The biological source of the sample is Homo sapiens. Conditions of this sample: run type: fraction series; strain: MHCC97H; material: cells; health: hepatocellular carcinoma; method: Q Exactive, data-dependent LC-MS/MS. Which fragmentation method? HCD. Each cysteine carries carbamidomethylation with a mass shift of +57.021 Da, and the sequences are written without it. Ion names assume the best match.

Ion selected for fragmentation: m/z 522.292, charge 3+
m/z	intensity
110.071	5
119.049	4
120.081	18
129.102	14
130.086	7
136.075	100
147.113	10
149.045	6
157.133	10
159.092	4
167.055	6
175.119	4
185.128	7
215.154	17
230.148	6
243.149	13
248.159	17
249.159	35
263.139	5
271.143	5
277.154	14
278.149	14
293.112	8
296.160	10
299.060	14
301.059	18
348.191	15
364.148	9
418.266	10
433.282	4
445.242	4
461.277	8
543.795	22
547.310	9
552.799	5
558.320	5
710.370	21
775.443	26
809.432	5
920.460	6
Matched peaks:
147.113,y1 +K
248.159,y2 +T
418.266,y4 +AV
547.310,y5 +E
710.370,y6 +Y
809.432,y7 +V
552.799,y10^2 +PPT
277.154,b2 +YL
348.191,b3 +A
461.277,b4 +L
129.102,y1-H2O
130.086,y1-NH3
230.148,y2-H2O
543.795,y10-H2O^2
249.159,a2
433.282,a4
157.133,internal LA-CO
185.128,internal LA
263.139,internal VY
278.149,internal PPT-H2O
293.112,internal YE
296.160,internal PPT
364.148,internal YEA
136.075,imm Y
Peptide call: YLALPPTVYEAVTK - 99%
Molecular formula: C75H117N15O21
Monoisotopic mass: 1563.8548 Da
Matched intensity: 70%
Bonds covered: 9 of 13
Protein: Glucose-6-phosphate 1-dehydrogenase (G6PD, P11413)
Species: Homo sapiens
Precursor neutral mass: 1563.854 Da
Residues the ladder does not order: Y1-L2, P5-T7, A11-V12